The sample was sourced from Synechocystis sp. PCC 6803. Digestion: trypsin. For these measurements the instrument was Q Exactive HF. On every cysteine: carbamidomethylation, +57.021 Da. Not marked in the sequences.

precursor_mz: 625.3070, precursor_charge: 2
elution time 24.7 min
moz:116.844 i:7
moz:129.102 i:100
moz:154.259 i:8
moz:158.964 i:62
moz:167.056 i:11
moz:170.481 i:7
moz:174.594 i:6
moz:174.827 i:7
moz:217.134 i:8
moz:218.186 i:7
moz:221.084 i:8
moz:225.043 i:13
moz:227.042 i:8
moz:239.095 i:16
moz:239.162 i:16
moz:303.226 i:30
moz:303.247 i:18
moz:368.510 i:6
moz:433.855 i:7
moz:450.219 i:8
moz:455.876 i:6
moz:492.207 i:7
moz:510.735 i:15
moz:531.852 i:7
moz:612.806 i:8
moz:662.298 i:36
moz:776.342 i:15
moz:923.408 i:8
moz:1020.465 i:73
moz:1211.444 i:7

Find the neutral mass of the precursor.
1248.599 Da, which is the difference m/z − 1.00728 multiplied by 2.

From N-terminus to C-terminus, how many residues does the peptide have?
Number of residues: 11.

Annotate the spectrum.
* 450.219 = y4
* 662.298 = y6
* 776.342 = y7
* 923.408 = y8
* 1020.465 = y9
* 510.735 = y9^2+
* 129.102 = y1-H2O

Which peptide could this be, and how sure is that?
KTPFNPDSSEK
Match probability: 99%

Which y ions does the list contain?
y4, y6, y7, y8 and y9.

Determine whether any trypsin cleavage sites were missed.
The chain stayed uncut after K1, which makes 1.

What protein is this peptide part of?
Sll0518 protein (sll0518, Q55466), residues 257 to 267.

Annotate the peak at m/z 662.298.
Assignment for m/z 662.298: y6, i.e. the last 6 residues (PDSSEK), charge 1+.